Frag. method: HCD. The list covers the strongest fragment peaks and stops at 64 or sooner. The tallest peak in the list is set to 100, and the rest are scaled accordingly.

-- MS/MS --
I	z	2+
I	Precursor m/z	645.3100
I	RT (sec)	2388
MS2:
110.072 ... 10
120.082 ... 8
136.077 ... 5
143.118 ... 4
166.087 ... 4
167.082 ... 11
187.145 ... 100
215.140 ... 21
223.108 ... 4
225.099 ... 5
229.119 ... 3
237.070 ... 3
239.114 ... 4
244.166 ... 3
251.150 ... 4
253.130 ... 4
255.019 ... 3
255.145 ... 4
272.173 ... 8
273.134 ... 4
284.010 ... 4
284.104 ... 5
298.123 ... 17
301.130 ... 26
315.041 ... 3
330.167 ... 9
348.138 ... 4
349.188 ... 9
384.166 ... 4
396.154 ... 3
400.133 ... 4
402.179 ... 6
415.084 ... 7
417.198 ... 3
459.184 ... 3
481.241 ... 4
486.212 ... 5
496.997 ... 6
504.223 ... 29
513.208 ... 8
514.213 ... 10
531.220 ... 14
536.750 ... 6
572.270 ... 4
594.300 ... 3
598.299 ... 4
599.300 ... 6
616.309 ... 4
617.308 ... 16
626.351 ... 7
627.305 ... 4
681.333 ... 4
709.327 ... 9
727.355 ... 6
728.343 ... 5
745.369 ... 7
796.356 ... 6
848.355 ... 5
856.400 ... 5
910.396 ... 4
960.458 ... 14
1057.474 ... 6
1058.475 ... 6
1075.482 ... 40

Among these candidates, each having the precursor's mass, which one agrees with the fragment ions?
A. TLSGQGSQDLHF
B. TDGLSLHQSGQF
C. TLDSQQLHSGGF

Chosen: C (TLDSQQLHSGGF). Count the b and y ions that match: 3 for A, 1 for B and 10 for C.

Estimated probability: 99%
Interpreted peaks: 166.09 = y1, 223.11 = y2, 504.22 = y5, 617.31 = y6, 745.37 = y7, 960.46 = y9, 1075.48 = y10, 215.14 = b2, 330.17 = b3, 417.20 = b4, 486.21 = y5-H2O, 599.30 = y6-H2O, 727.36 = y7-H2O, 728.34 = y7-NH3, 856.40 = y8-NH3, 1057.47 = y10-H2O, 187.15 = a2, 225.10 = internal-HS, 229.12 = internal-LD, 251.15 = internal-LH, 459.18 = internal-DSQQ, 110.07 = imm H, 120.08 = imm F, 1058.48 = y10-H2O M+1